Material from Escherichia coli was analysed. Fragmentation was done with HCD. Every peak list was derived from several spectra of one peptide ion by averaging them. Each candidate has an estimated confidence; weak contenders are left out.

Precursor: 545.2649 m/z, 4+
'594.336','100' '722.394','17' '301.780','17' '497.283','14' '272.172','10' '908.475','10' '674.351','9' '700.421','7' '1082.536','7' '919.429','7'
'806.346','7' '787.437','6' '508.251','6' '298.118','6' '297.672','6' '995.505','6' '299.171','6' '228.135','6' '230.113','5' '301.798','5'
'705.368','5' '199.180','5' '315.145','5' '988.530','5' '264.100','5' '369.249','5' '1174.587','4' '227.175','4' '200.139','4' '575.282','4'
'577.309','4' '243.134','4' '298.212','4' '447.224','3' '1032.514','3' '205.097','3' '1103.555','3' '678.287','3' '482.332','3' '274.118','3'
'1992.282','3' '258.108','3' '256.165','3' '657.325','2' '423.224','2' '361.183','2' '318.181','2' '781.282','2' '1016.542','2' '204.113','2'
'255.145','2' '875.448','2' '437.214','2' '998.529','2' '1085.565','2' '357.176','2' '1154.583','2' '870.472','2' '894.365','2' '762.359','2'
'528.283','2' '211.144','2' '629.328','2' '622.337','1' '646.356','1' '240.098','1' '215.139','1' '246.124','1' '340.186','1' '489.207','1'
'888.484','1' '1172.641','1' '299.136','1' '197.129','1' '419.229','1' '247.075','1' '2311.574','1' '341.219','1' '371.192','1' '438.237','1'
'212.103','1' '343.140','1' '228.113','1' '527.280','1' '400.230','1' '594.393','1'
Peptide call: FGLEQVLTQS(ph)SWQPPQPR
Est. probability: 55%
Next best: FGLEQVLT(ph)QSSWQPPQPR (35%); FGLEQVLTQSS(ph)WQPPQPR (5%)
The doubt is over which residue is modified.
Protein match: Bifunctional uridylyltransferase/uridylyl-removing enzyme (glnD, P27249)
Protein's organism: Escherichia coli
Ions assigned (top candidate): 197.129 int LT-H2O, 200.139 int QV-CO, 205.097 b2, 212.103 int TQ-H2O, 215.139 int LT, 228.135 int QV, 230.113 int TQ, 240.098 int EQ-H2O, 243.134 int LE, 246.124 int SW-CO, 255.145 y2-NH3, 258.108 int EQ, 272.172 y2, 274.118 int SW, 297.672 y5++, 315.145 int WQ, 318.181 b3, 341.219 int QVL, 357.176 int EQV, 371.192 int LEQ, 400.230 y3, 419.229 a4, 447.224 b4, 497.283 y4, 575.282 b5, 577.309 y5-NH3, 594.336 y5, 646.356 a6, 657.325 b6-NH3, 674.351 b6, 705.368 y6-NH3, 722.394 y6, 787.437 b7, 870.472 b8-H2O, 888.484 b8, 908.475 y7, 995.505 y8, 998.529 b9-H2O, 1016.542 b9, 1085.565 b10-H3PO4